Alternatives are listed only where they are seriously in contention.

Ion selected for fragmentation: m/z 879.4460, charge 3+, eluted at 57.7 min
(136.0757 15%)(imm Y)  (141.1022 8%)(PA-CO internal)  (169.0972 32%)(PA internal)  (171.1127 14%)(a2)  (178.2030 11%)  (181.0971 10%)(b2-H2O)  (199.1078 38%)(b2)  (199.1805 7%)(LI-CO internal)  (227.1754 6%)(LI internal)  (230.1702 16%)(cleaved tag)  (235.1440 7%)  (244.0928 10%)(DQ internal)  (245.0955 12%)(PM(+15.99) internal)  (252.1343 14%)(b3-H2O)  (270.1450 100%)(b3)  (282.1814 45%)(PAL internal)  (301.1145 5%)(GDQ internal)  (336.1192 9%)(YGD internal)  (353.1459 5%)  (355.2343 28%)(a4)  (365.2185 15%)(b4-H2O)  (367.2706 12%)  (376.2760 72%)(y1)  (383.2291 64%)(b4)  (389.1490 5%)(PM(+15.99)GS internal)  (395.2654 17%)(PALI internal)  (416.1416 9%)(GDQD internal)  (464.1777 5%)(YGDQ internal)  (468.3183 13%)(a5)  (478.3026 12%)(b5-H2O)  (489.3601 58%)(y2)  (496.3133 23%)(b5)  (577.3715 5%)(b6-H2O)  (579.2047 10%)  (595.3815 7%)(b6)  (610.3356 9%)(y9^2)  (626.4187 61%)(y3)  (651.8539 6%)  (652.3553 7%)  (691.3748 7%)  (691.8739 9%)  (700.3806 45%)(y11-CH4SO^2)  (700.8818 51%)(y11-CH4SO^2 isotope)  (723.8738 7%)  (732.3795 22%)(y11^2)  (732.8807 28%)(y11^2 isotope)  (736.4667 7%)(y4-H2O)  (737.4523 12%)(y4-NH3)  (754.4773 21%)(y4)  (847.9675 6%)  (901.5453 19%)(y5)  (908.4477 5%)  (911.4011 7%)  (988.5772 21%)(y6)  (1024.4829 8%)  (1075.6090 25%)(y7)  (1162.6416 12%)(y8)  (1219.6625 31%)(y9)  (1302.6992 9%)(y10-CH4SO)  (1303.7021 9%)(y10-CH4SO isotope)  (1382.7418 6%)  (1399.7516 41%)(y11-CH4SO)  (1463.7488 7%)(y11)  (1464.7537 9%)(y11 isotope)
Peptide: TPALIVYGDQDPM(+15.99)GSSSFQHLK(+229.16) (0.95); else TPALIVYGDQDP(+15.99)MGSSSFQHLK(+229.16) (0.05)
The peaks do not settle the modification site.
PTMs: oxidation on M13 and a TMT 6/10/11-plex tag on K22 | Formula: C114[13C]4H183N28[15N]O37S | Mass error: +0.3 ppm | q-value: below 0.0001 | From protein: Putative protein-lysine deacylase ABHD14B (Abhd14b, Q8VCR7) | Residues: 152-173 | Neutral mass: 2635.316 Da | Order not fixed by the main ion series: T1-P2, Y7-D11, P12-M13

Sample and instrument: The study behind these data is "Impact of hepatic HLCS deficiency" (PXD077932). The sample originates from Mus musculus. Conditions of this sample: run type: fraction series; material: liver; genotype: Hlcs floxed; time: 24 h fasted; tmt mix: eGFP-injected control and iCre-injected Hlcs liver knockout; fraction: 13. Digestion: trypsin. These are HCD spectra acquired on Orbitrap Fusion Lumos.